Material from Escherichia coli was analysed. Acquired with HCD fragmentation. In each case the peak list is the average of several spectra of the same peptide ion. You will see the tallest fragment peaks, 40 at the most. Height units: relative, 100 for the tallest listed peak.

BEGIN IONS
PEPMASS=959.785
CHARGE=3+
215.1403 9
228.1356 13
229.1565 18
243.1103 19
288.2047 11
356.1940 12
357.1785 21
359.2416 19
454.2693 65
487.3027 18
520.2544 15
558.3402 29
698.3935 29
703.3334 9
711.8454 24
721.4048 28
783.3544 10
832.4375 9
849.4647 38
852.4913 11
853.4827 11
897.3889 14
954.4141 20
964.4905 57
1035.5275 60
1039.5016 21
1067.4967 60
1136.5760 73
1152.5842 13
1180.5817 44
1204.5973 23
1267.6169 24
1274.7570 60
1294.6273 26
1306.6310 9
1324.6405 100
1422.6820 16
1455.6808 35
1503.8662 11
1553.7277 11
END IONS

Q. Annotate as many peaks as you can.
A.
LN internal: 228.1356
NQ internal: 243.1103
y2: 288.2047
LNQ internal: 356.1940
y3: 359.2416
y4: 487.3027
y5: 558.3402
b12-NH3++: 703.3334
b12++: 711.8454
y6: 721.4048
b6: 783.3544
y7-NH3: 832.4375
y7: 849.4647
b7: 897.3889
b8: 954.4141
y8: 964.4905
y9: 1035.5275
y19-NH3++: 1039.5016
b9: 1067.4967
y10: 1136.5760
a10: 1152.5842
b10: 1180.5817
y11: 1267.6169
b11: 1294.6273
y12-H2O: 1306.6310
y12: 1324.6405
b12: 1422.6820
y13: 1455.6808
b13: 1553.7277

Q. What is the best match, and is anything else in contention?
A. FDNSRYNGILNQMGMTADQYAQALR
Probability: 0.99

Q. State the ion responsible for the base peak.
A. The annotation at m/z 1324.6405 is y12, which stands for the last 12 residues (GMTADQYAQALR), charge 1+.

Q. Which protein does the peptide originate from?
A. Periplasmic chaperone PpiD (ppiD, P0ADY1), residues 133 to 157.